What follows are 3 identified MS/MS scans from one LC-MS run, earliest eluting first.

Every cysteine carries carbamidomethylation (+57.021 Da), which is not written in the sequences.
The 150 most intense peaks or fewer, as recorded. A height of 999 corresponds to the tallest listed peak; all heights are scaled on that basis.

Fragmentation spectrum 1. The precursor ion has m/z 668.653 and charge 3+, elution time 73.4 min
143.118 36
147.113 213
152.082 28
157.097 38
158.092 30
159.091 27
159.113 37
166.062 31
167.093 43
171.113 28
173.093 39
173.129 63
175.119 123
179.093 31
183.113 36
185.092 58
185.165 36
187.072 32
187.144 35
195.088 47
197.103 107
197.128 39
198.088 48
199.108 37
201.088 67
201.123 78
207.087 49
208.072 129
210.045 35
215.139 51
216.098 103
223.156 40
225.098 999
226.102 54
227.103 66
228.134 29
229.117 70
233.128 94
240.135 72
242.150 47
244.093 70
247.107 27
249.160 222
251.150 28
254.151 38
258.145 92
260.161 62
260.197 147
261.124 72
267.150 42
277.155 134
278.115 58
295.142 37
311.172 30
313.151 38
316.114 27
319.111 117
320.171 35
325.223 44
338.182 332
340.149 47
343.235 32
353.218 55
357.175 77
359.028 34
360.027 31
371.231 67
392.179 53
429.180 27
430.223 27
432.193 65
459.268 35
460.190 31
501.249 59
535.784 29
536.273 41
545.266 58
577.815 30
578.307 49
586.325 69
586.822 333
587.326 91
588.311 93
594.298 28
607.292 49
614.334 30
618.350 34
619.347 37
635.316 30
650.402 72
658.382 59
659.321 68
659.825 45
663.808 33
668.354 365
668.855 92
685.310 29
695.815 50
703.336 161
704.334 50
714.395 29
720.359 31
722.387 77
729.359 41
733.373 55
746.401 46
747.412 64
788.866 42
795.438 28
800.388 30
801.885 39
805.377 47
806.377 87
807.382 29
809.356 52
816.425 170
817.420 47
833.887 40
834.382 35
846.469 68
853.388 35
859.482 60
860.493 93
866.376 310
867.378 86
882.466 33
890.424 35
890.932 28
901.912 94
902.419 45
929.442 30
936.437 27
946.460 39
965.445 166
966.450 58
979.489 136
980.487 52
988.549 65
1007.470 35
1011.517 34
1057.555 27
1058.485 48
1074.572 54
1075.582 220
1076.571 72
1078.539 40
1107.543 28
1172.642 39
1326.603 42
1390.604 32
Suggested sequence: SHIYLDAEESHSVM[Oxidation]ELK
Confidence: 0.99
Other possibilities: none close
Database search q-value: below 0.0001; Protein's organism: Caenorhabditis elegans; Measured neutral mass: 2002.937 Da
Assigned peaks: y1 at 147.11, y2 at 260.20, y4 at 536.27, y6 at 722.39, y7^2 at 430.22, y8 at 946.46, y12 at 1390.60, y12^2 at 695.82, y14^2 at 833.89, y15^2 at 890.42, b2 at 225.10, b3 at 338.18, b4 at 501.25, b5 at 614.33, b6 at 729.36, b7 at 800.39, b8 at 929.44, b9 at 1058.49, b12^2 at 685.31, y3-18 at 371.23, y6-64 at 658.38, y7-64 at 795.44, y8-64 at 882.47, y9-64 at 1011.52, y12-64^2 at 663.81, y14-64^2 at 801.89, b2-18 at 207.09, b3-18 at 320.17, a2 at 197.10, internal-DAE at 316.11, internal-YLD at 392.18, b2 isotope at 226.10, y14^2 isotope at 834.38, y15^2 isotope at 890.93
Probable second peptide in the scan: LDQYLDENAVR [z=2] - y1 at 175.12, b2 at 229.12, b3 at 357.18, y4 at 459.27, y5 at 588.31, y6 at 703.34, y7 at 816.43, y8 at 979.49, y9 at 1107.54

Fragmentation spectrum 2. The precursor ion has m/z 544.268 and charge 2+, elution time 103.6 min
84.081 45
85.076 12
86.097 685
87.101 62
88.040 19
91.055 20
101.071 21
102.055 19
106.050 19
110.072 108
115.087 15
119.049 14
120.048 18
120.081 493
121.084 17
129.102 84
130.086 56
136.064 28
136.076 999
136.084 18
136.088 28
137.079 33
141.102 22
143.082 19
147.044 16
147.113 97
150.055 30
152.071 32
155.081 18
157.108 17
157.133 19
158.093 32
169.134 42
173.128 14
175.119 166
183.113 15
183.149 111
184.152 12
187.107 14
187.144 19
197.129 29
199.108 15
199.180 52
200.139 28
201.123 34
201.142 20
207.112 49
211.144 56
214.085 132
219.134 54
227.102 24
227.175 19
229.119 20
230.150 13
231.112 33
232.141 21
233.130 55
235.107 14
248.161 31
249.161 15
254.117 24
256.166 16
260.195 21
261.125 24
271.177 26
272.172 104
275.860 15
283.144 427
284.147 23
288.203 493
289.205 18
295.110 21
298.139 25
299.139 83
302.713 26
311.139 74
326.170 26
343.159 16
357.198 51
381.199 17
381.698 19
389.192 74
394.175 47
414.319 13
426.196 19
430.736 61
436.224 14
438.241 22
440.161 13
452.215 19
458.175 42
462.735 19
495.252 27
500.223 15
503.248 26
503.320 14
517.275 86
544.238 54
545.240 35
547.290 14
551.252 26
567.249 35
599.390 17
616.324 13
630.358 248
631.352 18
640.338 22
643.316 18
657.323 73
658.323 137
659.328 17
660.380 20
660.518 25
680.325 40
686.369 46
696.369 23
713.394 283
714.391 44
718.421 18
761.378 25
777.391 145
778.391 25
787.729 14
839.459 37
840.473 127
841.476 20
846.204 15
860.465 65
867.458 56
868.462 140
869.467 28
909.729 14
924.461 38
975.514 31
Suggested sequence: YFM[Oxidation]LNDLR
Confidence: 0.99
Other possibilities: none close
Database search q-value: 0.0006; Protein's organism: Caenorhabditis elegans; Measured neutral mass: 1086.521 Da
Assigned peaks: y1 at 175.12, y2 at 288.20, y4 at 517.28, y5 at 630.36, y6 at 777.39, y7 at 924.46, y7^2 at 462.74, b2 at 311.14, b3 at 458.18, y1-18 at 157.11, y1-17 at 158.09, y2-17 at 271.18, y6-64 at 713.39, y7-64 at 860.47, y7-64^2 at 430.74, b3-64 at 394.18, b3-18 at 440.16, a2 at 283.14, internal-DL-28 at 201.12, internal-DL at 229.12, internal-M[Oxidation]L-28 at 233.13, internal-M[Oxidation]L at 261.13, internal-FM[Oxidation] at 295.11, internal-LND at 343.16, Imm-L/I at 86.10, Imm-D at 88.04, Imm-F at 120.08, Imm-Y at 136.08, Imm-L/I isotope at 87.10, Imm-F isotope at 121.08, Imm-Y isotope at 137.08, a2 isotope at 284.15, y2 isotope at 289.21, y6-64 isotope at 714.39, y6 isotope at 778.39

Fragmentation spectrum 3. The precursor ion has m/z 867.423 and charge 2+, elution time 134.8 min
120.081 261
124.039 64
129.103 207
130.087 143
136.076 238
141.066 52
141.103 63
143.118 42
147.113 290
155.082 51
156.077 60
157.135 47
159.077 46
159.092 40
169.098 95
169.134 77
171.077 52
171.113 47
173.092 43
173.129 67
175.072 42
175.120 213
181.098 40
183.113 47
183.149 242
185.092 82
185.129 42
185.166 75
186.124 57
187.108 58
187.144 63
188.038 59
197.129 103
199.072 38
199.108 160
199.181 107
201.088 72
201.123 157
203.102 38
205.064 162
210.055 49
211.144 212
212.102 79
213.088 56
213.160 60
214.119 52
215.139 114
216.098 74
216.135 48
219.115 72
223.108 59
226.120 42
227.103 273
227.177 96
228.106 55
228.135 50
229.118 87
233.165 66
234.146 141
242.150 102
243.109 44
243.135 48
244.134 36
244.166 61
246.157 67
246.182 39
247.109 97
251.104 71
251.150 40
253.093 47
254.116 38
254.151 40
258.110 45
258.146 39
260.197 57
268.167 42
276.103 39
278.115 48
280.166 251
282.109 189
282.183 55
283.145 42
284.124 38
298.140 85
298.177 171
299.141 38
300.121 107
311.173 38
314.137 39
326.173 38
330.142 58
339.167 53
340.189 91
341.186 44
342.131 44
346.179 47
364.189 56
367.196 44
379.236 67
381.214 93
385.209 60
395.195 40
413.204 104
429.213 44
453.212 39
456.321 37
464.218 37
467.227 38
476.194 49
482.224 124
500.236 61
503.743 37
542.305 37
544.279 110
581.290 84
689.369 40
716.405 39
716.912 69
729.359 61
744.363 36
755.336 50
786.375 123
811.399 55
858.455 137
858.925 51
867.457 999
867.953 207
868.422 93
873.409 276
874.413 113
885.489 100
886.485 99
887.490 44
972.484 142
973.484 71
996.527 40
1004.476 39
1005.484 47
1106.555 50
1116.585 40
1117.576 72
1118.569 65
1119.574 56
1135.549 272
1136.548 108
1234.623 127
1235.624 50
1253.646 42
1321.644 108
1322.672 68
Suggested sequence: DSPLSVYVSGGQYFSK
Confidence: 0.99
Other possibilities: none close
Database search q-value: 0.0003; Protein's organism: Caenorhabditis elegans; Measured neutral mass: 1732.831 Da
Assigned peaks: y1 at 147.11, y2 at 234.15, y3 at 381.21, y4 at 544.28, y6 at 729.36, y7 at 786.38, y8 at 873.41, y9 at 972.48, y10 at 1135.55, y11 at 1234.62, y12 at 1321.64, b3 at 300.12, b4 at 413.20, b5 at 500.24, b10 at 1005.48, y1-18 at 129.10, y1-17 at 130.09, y2-18 at 216.14, y3-17 at 364.19, b3-18 at 282.11, b4-18 at 395.20, b5-18 at 482.22, b6-18 at 581.29, b7-18 at 744.36, a2 at 175.07, a4 at 385.21, precursor-17^2 at 858.93, internal-GGQ at 243.11, internal-SPL-18 at 280.17, internal-SPL at 298.18, internal-SGGQ at 330.14, Imm-F at 120.08, Imm-Y at 136.08, y8 isotope at 874.41, y9 isotope at 973.48, y10 isotope at 1136.55, y11 isotope at 1235.62

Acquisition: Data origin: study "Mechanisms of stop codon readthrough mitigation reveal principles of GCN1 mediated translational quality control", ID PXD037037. The study covers Caenorhabditis elegans and Homo sapiens. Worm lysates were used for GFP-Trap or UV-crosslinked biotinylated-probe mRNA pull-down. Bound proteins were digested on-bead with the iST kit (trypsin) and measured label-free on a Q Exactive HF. The sample was digested using trypsin. Fragment spectra were generated by HCD and measured on Q Exactive HF.